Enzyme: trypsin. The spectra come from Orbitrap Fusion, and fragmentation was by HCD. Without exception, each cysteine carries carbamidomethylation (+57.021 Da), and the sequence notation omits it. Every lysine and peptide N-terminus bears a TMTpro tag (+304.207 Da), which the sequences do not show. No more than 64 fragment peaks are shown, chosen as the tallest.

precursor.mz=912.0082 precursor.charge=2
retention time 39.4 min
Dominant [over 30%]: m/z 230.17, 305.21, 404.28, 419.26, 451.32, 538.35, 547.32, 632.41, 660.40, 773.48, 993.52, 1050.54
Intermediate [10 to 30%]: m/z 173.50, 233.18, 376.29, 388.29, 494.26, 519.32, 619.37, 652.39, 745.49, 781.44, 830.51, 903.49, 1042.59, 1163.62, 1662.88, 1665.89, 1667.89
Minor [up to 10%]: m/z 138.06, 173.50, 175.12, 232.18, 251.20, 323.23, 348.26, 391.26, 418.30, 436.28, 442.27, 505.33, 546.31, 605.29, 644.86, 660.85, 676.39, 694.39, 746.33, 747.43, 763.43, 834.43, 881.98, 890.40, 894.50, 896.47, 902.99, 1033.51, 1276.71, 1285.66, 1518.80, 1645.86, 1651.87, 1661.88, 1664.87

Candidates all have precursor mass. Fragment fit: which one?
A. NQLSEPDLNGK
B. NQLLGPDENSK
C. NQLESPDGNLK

Best fit: B
b and y ions matched: 7 for A, 16 for B and 6 for C.

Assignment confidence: very strong
Labelled peaks: 660.40 b3+ | 547.32 b2+ | 1050.54 y7+ | 773.48 b4+ | 419.26 b1+ | 451.32 y1+ | 305.21 whole tag | 993.52 y6+ | 632.41 a3+ | 538.35 y2+ | 830.51 b5+ | 1163.62 y8+ | 781.44 y4+ | 519.32 a2+ | 1042.59 b7+ | 745.49 a4+ | 652.39 y3+ | 391.26 a1+ | 763.43 y4-H2O+ | 1285.66 b9+ | 1276.71 y9+ | 896.47 y5+ | 1033.51 y7-NH3+